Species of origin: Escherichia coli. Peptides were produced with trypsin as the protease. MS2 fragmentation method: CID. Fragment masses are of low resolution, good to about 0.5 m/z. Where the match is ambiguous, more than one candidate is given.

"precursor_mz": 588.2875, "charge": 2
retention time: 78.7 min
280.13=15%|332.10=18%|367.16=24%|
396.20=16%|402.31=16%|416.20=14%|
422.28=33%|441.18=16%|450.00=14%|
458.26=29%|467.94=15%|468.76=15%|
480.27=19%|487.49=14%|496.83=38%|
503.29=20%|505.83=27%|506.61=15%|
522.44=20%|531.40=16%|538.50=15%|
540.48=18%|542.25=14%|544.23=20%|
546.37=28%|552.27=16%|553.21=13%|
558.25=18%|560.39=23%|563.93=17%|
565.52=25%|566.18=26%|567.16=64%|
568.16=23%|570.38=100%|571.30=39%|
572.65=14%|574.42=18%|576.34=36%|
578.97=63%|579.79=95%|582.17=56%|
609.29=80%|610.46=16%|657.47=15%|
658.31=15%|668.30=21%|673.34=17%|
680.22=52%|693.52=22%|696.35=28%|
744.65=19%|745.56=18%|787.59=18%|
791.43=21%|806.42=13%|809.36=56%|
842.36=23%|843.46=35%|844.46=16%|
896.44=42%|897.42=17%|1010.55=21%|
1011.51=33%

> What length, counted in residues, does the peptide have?
It has 11 residues.

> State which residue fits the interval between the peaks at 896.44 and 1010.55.
The gap is 114.11, which matches asparagine (N), residue mass 114.04.

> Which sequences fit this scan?
DHGSLVSLSNF
How sure: near certain

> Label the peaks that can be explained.
280.13 (y2 +NF), 367.16 (y3 +S), 480.27 (y4 +L), 567.16 (y5 +S), 609.29 (b6), 696.35 (b7 +S), 809.36 (b8 +L), 896.44 (b9 +S), 1010.55 (b10 +N), 791.43 (b8-18), 578.97 (parent-18^2), 568.16 (y5 iso1), 610.46 (b6 iso1), 897.42 (b9 iso1)

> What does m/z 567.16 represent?
Ion y5 is the peak at m/z 567.16: the last 5 residues (SLSNF), charge 1+.

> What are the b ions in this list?
b6, b7, b8, b9 and b10.

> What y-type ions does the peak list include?
y2, y3, y4 and y5.

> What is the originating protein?
Type II NADH:quinone oxidoreductase (ndh, P00393), residues 361 to 371.